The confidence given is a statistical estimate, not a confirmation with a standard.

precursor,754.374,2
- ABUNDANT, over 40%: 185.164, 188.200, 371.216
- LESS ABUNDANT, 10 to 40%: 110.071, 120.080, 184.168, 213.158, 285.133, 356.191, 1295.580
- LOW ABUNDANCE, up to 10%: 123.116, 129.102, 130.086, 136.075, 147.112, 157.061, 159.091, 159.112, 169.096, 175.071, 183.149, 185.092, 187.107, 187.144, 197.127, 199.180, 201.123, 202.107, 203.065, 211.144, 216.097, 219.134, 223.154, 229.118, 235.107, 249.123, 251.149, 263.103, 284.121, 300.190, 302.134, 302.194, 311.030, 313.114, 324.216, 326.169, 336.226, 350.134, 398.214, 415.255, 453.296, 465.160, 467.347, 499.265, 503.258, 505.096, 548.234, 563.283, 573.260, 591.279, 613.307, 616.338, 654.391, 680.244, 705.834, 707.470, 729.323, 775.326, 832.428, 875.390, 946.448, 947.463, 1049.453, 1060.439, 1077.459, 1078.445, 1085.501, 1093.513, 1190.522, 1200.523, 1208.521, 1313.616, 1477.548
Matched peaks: 185.164 a2; 213.158 b2; 120.080 imm. F; 285.133 int(FH); 110.071 imm. H; 356.191 y3; 1295.580 y11; 251.149 int(HI); 398.214 int(LFH); 223.154 int(HI-CO); 503.258 y4; 263.103 int(DF); 235.107 int(DF-CO); 203.065 int(SD); 1093.513 y9; 187.107 int(VS); 616.338 y5; 201.123 y2-H2O; 216.097 int(NT); 284.121 int(VSD-H2O); 465.160 int(SDFD); 350.134 int(SDF); 219.134 y2; 946.448 y8; 159.112 int(VS-CO); 175.071 int(SD-CO); 302.134 int(VSD); 300.190 b3; 499.265 int(TLFH); 169.096 int(VS-H2O)
Match: IVSDFDNTLFHIS - 0.99
PTMs: none
Calculated monoisotopic mass: 1506.7355 Da
Explained intensity: 57%
Bond coverage: 8 of 12
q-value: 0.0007
Protein match: Arp2/3 complex 34 kDa subunit (DASC09_014100, A0AAV5QI73)
Location: 30-42

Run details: The sample was obtained from Saccharomycopsis capsularis. The sample: strain: CBS 5064; material: cells; treatment: sporulation conditions; medium: YM agar; time: 24 days at 25 °C. Enzyme used for proteolysis: trypsin. The spectra were recorded on Q Exactive. Note that fragments of known charge are reported as if singly charged.